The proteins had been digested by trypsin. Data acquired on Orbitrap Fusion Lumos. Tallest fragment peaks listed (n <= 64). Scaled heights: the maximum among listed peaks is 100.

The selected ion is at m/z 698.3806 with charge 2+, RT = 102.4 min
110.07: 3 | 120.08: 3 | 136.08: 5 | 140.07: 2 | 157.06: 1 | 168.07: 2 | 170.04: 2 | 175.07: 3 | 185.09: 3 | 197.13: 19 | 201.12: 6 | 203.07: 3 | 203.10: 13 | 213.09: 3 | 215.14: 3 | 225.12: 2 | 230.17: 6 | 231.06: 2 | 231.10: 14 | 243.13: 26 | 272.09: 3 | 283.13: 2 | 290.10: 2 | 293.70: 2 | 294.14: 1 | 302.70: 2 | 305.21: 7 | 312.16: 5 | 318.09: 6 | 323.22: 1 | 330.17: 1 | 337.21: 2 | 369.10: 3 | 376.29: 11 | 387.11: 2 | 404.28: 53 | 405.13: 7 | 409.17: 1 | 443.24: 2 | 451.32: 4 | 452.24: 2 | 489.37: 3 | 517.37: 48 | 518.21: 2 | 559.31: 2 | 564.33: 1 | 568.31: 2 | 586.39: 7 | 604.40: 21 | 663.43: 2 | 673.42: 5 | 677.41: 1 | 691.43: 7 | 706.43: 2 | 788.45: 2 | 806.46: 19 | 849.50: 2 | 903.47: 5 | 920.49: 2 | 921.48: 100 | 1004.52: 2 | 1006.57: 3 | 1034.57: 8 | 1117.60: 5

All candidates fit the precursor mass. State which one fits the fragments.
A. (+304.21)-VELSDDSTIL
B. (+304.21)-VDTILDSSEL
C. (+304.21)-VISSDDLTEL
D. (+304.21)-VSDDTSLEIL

Best fit: C

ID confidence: 99%
Ion assignments:
* 157.06 = internal-SS-18
* 175.07 = internal-SS
* 197.13 = internal-LT-18
* 201.12 = internal-IS
* 203.07 = internal-SD
* 203.10 = internal-TE-28
* 213.09 = internal-TE-18
* 215.14 = internal-LT
* 231.06 = internal-DD
* 231.10 = internal-TE
* 243.13 = y2-18
* 272.09 = internal-SSD-18
* 290.10 = internal-SSD
* 305.21 = intact tag
* 312.16 = internal-DLT-18
* 318.09 = internal-SDD
* 330.17 = internal-DLT
* 376.29 = a1
* 404.28 = b1
* 405.13 = internal-SSDD
* 489.37 = a2
* 517.37 = b2
* 586.39 = b3-18
* 604.40 = b3
* 663.43 = a4
* 673.42 = b4-18
* 691.43 = b4
* 788.45 = b5-18
* 806.46 = b5
* 903.47 = b6-18
* 921.48 = b6
* 1006.57 = a7
* 1034.57 = b7
* 1117.60 = b8-18